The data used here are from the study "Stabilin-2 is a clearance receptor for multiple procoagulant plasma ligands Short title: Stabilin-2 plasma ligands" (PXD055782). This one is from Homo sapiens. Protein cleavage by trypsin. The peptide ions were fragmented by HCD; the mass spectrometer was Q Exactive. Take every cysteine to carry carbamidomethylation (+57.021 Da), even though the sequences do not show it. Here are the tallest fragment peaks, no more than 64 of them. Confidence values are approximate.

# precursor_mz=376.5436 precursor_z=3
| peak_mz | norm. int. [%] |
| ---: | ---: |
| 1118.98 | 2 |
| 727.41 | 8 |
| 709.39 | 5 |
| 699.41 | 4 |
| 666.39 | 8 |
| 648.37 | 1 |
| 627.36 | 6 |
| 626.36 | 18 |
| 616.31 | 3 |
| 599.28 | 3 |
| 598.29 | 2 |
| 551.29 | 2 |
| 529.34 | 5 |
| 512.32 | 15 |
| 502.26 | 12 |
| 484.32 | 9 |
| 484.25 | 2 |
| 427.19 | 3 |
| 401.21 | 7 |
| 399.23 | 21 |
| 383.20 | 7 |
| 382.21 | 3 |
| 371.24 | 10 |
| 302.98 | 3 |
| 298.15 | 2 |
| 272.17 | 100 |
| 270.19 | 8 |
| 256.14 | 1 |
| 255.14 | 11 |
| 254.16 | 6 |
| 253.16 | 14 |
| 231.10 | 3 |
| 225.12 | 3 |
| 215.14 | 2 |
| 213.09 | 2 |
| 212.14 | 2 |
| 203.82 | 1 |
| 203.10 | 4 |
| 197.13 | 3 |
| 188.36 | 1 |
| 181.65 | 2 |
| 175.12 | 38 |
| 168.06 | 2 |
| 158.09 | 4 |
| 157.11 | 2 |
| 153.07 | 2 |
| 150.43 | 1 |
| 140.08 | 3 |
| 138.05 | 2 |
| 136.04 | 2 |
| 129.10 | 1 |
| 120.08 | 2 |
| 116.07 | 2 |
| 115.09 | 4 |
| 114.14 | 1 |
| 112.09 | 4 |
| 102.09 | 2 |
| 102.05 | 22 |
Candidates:
  LRELNTEPR: 0.99
Modified residues: none; Calculated mass: 1126.6095 Da; Share of listed intensity explained: 83%; Backbone bonds with an ion: 7 of 8; Residues the ladder does not order: L1-R2
Annotated peaks:
175.12 y1
272.17 y2
401.21 y3
502.26 y4
616.31 y5
270.19 b2
399.23 b3
512.32 b4
626.36 b5
727.41 b6
157.11 y1-H2O
158.09 y1-NH3
254.16 y2-H2O
255.14 y2-NH3
383.20 y3-H2O
484.25 y4-H2O
598.29 y5-H2O
599.28 y5-NH3
253.16 b2-NH3
382.21 b3-NH3
709.39 b6-H2O
371.24 a3
484.32 a4
699.41 a6
203.10 int TE-CO
213.09 int TE-H2O
231.10 int TE
102.05 Imm-E
112.09 Imm-R-NH3